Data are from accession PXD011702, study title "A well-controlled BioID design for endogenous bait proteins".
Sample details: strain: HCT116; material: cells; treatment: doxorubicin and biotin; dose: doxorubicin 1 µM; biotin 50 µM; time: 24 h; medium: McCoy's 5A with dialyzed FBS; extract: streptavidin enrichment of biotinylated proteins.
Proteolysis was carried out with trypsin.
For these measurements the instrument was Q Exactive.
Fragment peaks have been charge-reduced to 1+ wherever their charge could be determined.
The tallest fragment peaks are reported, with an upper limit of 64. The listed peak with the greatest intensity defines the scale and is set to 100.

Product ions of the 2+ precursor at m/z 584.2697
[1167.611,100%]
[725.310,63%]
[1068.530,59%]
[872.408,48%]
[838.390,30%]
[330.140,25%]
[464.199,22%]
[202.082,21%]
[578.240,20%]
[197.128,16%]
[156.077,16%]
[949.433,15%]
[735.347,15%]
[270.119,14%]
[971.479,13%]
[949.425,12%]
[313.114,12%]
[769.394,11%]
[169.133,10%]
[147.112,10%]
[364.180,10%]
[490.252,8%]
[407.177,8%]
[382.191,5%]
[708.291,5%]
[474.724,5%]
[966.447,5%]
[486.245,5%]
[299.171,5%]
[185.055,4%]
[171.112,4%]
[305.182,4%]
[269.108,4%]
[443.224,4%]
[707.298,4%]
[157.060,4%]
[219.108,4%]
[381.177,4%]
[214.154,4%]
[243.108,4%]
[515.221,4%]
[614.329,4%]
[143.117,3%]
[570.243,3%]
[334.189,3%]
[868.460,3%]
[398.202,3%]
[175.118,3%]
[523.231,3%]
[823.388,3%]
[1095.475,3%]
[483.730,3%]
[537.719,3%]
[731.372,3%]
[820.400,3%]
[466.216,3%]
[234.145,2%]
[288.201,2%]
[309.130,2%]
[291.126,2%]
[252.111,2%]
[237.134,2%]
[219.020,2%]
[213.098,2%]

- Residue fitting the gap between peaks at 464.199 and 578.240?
  It works out to 114.041, which fits asparagine (N) (residue mass 114.043).

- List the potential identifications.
  SNQLFNGHGGH
Match probability: 0.99
Other possibilities: none close

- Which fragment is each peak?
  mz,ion
156.08,y1
185.06,b2-NH3
202.08,b2
213.10,y2
270.12,y3
309.13,internal NGH
313.11,b3-NH3
330.14,b3
407.18,y4
443.22,b4
464.20,y5
483.73,y9²⁺
578.24,y6
708.29,y7-NH3
725.31,y7
838.39,y8
949.43,y9-NH3
966.45,y9